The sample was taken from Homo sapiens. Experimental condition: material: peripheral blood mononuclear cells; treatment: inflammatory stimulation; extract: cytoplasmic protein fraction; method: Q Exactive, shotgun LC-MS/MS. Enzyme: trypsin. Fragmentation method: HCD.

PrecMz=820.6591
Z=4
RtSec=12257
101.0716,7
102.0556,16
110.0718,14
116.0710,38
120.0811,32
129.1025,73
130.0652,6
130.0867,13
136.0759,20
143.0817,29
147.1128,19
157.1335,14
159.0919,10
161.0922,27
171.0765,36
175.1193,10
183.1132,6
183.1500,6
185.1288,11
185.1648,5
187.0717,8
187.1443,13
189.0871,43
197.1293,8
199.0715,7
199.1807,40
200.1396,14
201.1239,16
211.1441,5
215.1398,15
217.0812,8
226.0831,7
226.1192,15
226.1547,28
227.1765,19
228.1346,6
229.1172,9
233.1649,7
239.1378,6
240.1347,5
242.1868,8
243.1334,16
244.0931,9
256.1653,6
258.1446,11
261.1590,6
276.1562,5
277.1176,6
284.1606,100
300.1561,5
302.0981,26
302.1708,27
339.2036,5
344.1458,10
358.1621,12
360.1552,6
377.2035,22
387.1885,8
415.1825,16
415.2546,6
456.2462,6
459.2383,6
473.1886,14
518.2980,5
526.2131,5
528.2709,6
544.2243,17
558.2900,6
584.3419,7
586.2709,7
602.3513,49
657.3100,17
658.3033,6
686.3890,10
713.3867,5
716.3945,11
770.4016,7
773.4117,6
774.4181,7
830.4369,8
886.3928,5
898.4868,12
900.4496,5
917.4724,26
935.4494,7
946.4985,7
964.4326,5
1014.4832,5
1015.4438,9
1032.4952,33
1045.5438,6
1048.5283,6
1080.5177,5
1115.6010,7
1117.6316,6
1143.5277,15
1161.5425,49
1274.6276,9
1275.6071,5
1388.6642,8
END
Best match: STLLADDLEIKLFESSENIEDSNNPKTEK
P(correct): 0.99
Mods: none; Chemical formula: C140H227N35O55; Theoretical neutral mass: 3278.6042 Da; Source protein: Protein EVI2B (EVI2B, P34910); Location: 280-308; Taxon: Homo sapiens; Observed mass: 3278.607 Da
Interpreted peaks:
* 147.1128 = y1
* 276.1562 = y2
* 377.2035 = y3
* 602.3513 = y5
* 716.3945 = y6
* 830.4369 = y7
* 917.4724 = y8
* 459.2383 = y8(2+)
* 1032.4952 = y9
* 1161.5425 = y10
* 1274.6276 = y11
* 1388.6642 = y12
* 189.0871 = b2
* 302.1708 = b3
* 415.2546 = b4
* 129.1025 = y1-H2O
* 130.0867 = y1-NH3
* 258.1446 = y2-H2O
* 584.3419 = y5-H2O
* 900.4496 = y8-NH3
* 1014.4832 = y9-H2O
* 1143.5277 = y10-H2O
* 171.0765 = b2-H2O
* 284.1606 = b3-H2O
* 161.0922 = a2
* 157.1335 = int. LA-CO
* 185.1288 = int. LA
* 187.0717 = int. AD
* 187.1443 = int. TL-CO
* 197.1293 = int. TL-H2O
* 199.0715 = int. ES-H2O
* 199.1807 = int. LL-CO
* 200.1396 = int. NI-CO
* 201.1239 = int. DL-CO
* 215.1398 = int. TL
* 217.0812 = int. ES
* 226.0831 = int. EN-H2O
* 226.1547 = int. PK
* 227.1765 = int. LL
* 228.1346 = int. NI
* 229.1172 = int. DL
* 233.1649 = int. LF-CO
* 242.1868 = int. IK
* 243.1334 = int. LE
* 244.0931 = int. EN
* 261.1590 = int. LF
* 277.1176 = int. FE
* 300.1561 = int. LAD
* 302.0981 = int. ADD
* 344.1458 = int. DDL
* 358.1621 = int. DLE
* 415.1825 = int. LADD
* 456.2462 = int. PKTE
* 473.1886 = int. DDLE
* 518.2980 = int. KLFE
* 102.0556 = immonium E
* 120.0811 = immonium F